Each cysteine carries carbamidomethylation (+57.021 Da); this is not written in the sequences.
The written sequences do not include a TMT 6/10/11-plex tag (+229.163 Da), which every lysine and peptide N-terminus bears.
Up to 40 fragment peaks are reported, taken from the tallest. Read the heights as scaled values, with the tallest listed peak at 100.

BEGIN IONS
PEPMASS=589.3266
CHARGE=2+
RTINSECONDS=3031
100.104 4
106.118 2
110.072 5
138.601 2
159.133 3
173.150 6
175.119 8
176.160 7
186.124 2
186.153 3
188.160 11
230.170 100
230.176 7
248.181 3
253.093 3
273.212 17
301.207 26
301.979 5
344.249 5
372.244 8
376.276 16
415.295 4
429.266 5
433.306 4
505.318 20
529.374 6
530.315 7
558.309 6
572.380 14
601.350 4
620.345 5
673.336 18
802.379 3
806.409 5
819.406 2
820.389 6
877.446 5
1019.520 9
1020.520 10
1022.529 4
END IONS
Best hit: AAGEDEK
Certainty: confident
Modifications: only the fixed ones; Intensity explained: 65%; Backbone bonds with an ion: 6 of 6; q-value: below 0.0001
Explained peaks: y1 (376.276), y2 (505.318), y3 (620.345), y5 (806.409), y6 (877.446), b1 (301.207), b2 (372.244), b3 (429.266), b4 (558.309), b5 (673.336), b6 (802.379), a1 (273.212), a2 (344.249), a4 (530.315), whole tag (230.170)

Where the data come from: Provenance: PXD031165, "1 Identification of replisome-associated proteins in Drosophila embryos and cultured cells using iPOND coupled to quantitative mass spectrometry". The material is from Drosophila melanogaster. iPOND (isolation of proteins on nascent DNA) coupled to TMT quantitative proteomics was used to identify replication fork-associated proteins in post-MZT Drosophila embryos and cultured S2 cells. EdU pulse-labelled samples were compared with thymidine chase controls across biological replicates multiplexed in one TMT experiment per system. Sample conditions: material: whole embryos; time: 3-5 h after egg laying (post-MZT); extract: iPOND streptavidin pull-down of EdU-labelled nascent chromatin; multiplexed conditions: EdU pulse and thymidine chase replicates. The proteins were cleaved with trypsin. Fragmentation method: HCD.